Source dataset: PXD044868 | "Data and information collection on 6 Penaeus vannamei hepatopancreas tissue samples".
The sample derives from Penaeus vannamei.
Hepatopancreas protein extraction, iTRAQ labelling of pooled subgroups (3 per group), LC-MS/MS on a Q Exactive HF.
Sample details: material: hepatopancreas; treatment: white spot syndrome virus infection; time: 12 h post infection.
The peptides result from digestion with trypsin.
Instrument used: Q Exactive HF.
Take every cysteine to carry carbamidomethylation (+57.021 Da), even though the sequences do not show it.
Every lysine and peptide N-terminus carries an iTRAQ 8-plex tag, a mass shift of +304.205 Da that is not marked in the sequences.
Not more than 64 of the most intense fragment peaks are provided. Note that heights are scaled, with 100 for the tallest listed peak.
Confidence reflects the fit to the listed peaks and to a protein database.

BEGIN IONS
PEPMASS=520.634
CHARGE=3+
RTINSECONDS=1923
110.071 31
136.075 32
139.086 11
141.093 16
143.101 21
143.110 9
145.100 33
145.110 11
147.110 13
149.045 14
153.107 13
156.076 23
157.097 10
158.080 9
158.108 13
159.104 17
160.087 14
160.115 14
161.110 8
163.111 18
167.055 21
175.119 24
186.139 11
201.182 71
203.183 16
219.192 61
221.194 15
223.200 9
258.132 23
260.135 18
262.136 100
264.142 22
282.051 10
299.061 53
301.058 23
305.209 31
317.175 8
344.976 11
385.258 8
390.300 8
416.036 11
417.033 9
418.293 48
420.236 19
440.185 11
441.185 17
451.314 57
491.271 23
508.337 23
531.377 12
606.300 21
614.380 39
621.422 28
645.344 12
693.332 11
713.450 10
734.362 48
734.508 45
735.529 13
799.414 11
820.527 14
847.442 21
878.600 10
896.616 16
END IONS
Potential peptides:
  DADQLVYK (firm, 99%)
Modifications: only the fixed ones; Elemental formula: C56[13C]14H114N16[15N]2O21; Calculated monoisotopic mass: 1558.8816 Da; Explained intensity: 22%; Precursor neutral mass: 1558.880 Da
Peaks accounted for:
| m/z | ion |
|---|---|
| 136.08 | imm(Y) |
| 305.21 | whole tag |
| 420.24 | b1 |
| 451.31 | y1 |
| 491.27 | b2 |
| 606.30 | b3 |
| 614.38 | y2 |
| 713.45 | y3 |
| 734.36 | b4 |
| 847.44 | b5 |